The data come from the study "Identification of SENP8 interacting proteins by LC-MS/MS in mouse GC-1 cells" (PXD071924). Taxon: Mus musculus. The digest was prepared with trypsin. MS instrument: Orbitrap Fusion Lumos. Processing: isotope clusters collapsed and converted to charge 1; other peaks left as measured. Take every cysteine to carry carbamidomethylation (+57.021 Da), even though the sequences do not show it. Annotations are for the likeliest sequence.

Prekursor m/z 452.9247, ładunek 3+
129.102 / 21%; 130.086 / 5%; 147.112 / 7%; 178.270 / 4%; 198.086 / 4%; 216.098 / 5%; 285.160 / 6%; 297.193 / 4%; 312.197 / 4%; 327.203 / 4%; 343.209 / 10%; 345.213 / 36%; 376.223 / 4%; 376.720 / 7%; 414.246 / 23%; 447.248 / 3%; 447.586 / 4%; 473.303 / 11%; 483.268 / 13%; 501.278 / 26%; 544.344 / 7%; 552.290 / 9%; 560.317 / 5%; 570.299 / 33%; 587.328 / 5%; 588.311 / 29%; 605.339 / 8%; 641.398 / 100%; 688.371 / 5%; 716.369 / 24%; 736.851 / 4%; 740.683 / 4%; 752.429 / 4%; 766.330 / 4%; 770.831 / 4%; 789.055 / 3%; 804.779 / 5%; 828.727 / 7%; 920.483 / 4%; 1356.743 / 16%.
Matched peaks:
y1 +K 147.112
y3 +PT 345.213
y4 +K 473.303
y5 +A 544.344
y6 +P 641.398
b3 +RSV 343.209
b4 +A 414.246
b5 +S 501.278
b6 +S 588.311
b7 +Q 716.369
y1-H2O 129.102
y1-NH3 130.086
y3-H2O 327.203
y6-H2O²⁺ 312.197
y7-NH3 752.429
y7-H2O²⁺ 376.223
y7-NH3²⁺ 376.720
b5-H2O 483.268
b6-H2O 570.299
a6 560.317
a7 688.371
prec-NH3³⁺ 447.248
int(SQ-H2O) 198.086
int(SQ) 216.098
int(PAK) 297.193
prec-NH3³⁺ 13C 447.586
Candidates, best first:
1. RSVASSQPAKPTK: secure
Elemental formula: C57H101N19O19 | Theoretical neutral mass: 1355.7521 Da | Protein match: Tight junction protein 1 (Tjp1, P39447) | Protein positions: 174-186 | Species: Mus musculus | Measured neutral mass: 1355.752 Da | Stretches of unproven order: R1-V3, P11-T12